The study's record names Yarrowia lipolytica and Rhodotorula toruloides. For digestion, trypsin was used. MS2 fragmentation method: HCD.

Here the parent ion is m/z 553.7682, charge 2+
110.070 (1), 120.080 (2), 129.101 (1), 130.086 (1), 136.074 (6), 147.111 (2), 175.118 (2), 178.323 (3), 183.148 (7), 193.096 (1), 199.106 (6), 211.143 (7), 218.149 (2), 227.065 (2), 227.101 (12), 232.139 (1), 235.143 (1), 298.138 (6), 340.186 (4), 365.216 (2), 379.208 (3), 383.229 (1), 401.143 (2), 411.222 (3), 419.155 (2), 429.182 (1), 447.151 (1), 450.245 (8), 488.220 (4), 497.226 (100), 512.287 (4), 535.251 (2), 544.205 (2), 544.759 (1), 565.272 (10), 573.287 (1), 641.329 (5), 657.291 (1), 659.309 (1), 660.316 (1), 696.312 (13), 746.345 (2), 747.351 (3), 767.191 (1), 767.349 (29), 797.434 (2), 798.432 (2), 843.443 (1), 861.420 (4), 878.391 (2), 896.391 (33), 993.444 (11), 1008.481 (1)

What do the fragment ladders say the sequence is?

The precursor at m/z 553.7682 with charge 2+ has a neutral mass of 1105.522 Da.

With water plus a proton (19.018) as the starting point, the y ladder from the C-terminus reads:
y1 175.118: +156.100 = R
y2 232.139: +57.021 = G
y3 379.208: +147.069 = F
y4 450.245: +71.037 = A
y5 565.272: +115.027 = D
y6 696.312: +131.040 = M
y7 767.349: +71.037 = A
y8 896.391: +129.042 = E
y9 993.444: +97.053 = P
Going from the last y ion to the whole peptide (MH+): 113.09 = L/I

b series, N-terminal residue first, counted from a proton (1.007):
b2 211.143: +210.136 = a gap consistent with L/I + P
b3 340.186: +129.043 = E
b4 411.222: +71.036 = A
b6 657.291: +246.069 = a gap consistent with D + M

The matched peptide reads LPEAMDAFGR and has a calculated mass of 1105.523 Da. Note that the steps do not separate L from I.

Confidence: 99%
Ion assignments:
175.118 y1
232.139 y2
379.208 y3
450.245 y4
565.272 y5
696.312 y6
767.349 y7
896.391 y8
993.444 y9
497.226 y9++
211.143 b2
340.186 b3
411.222 b4
657.291 b6
488.220 y9-H2O++
183.148 a2
383.229 a4
544.759 precursor-H2O++
199.106 int(PE-CO)
227.101 int(PE)
298.138 int(PEA)
429.182 int(PEAM)
447.151 int(EAMD)
544.205 int(PEAMD)
120.080 imm F